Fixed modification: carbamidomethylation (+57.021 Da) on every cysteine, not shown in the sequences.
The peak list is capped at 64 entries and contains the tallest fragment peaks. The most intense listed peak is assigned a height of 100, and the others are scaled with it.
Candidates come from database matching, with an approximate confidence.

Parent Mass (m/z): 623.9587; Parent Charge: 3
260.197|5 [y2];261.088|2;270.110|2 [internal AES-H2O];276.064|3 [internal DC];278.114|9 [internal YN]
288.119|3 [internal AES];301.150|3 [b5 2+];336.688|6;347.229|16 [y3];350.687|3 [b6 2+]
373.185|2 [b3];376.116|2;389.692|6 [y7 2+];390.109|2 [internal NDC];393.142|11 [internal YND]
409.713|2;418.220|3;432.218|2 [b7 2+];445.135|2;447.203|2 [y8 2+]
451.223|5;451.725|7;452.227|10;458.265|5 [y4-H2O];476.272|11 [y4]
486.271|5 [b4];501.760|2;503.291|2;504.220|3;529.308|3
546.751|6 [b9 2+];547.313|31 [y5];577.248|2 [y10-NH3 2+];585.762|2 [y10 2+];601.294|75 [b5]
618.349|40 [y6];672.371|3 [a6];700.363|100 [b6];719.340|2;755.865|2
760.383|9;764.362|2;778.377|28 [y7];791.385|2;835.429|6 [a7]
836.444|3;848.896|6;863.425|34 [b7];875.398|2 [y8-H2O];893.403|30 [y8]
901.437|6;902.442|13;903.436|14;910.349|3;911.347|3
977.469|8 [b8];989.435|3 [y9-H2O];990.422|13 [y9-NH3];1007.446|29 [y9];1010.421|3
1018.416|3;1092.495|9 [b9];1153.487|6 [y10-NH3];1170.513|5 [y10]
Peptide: SRELDVYNDCAAESLK - confident
Modified residues: only the fixed ones; Calculated monoisotopic mass: 1868.8574 Da; Precursor mass error: -1.7 ppm; Matched intensity: 81%; Backbone bonds with an ion: 12 of 15; Species: Myxococcus xanthus

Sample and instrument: Organism of origin: Myxococcus xanthus DK 1622. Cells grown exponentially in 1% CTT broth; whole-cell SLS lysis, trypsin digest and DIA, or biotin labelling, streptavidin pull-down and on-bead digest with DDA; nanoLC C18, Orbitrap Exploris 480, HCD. The digest was prepared with trypsin. MS2 spectra: HCD, acquired on Orbitrap Exploris 480.